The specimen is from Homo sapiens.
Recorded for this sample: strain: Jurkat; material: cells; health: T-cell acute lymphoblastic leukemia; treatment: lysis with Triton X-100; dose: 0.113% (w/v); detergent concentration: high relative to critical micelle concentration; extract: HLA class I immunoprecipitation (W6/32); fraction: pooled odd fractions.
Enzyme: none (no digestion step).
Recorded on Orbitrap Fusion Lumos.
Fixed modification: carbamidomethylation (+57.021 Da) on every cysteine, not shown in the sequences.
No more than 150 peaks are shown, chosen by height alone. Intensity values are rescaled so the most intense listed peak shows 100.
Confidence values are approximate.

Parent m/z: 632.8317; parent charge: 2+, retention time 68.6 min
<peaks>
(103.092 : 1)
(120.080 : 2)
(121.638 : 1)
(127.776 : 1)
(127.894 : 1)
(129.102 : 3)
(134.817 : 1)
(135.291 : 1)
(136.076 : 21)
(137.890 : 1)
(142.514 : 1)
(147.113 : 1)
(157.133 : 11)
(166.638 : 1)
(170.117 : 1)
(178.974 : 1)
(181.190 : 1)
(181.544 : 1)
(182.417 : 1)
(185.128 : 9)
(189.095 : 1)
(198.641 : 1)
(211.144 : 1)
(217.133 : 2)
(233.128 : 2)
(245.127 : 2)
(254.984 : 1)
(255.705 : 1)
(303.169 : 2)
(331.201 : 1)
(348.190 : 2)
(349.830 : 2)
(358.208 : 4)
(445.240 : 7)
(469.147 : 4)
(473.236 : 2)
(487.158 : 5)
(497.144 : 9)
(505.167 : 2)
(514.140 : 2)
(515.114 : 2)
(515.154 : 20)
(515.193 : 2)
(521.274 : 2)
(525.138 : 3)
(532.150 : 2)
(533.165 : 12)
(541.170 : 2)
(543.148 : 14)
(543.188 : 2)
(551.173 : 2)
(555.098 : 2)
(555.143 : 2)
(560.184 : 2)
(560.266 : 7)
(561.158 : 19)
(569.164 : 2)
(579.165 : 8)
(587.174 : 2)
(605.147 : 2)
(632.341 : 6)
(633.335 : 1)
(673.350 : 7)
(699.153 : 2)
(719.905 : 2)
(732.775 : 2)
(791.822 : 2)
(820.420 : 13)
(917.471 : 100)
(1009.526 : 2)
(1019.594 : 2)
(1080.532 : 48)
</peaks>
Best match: AIYPFLDSPNK
Confidence in the match: 99%
Could also be: none found
Modifications: none
Molecular formula: C60H89N13O17
Calculated mass: 1263.6499 Da
Error: -0.9 ppm
Matched intensity: 59%
Backbone bonds with an ion: 8 of 10
Organism: Homo sapiens
Measured neutral mass: 1263.649 Da
Stretches of unproven order: A1-I2, P9-N10
Peaks accounted for:
120.080: immonium F
129.102: y1-H2O
136.076: immonium Y
147.113: y1
157.133: a2
185.128: b2
217.133: int. PF-CO
245.127: int. PF
348.190: b3
358.208: y3
445.240: b4
473.236: int. PFLD
521.274: int. IYPF
560.266: y5
673.350: y6
820.420: b7
917.471: y8
1080.532: y9